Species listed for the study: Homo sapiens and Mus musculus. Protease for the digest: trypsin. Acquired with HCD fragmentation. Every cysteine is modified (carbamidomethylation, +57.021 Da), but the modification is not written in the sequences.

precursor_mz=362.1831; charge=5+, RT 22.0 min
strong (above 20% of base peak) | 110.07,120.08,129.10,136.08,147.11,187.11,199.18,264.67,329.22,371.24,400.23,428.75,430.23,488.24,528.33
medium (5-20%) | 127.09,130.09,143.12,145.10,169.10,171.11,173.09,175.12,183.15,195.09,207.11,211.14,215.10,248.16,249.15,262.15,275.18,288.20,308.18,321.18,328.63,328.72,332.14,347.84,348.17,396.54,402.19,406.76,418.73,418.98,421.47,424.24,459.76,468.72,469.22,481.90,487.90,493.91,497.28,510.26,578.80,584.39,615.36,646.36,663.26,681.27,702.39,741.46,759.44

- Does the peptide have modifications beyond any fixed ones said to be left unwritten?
  No.

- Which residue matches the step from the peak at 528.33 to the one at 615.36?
  For a gap of 87.03, the match is serine (S), with residue mass 87.03.

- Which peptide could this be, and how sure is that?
  IDVEGHHYGPSSPQRK
Confidence: 0.99
Not ruled out: none

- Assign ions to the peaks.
  m/z 110.07: imm(H)
m/z 129.10: y1-H2O
m/z 130.09: y1-NH3
m/z 136.08: imm(Y)
m/z 147.11: y1
m/z 264.67: y4^2
m/z 308.18: y5^2
m/z 400.23: y7^2
m/z 493.91: y13^3
m/z 510.26: y9^2
m/z 528.33: y4
m/z 578.80: y10^2
m/z 615.36: y5
m/z 702.39: y6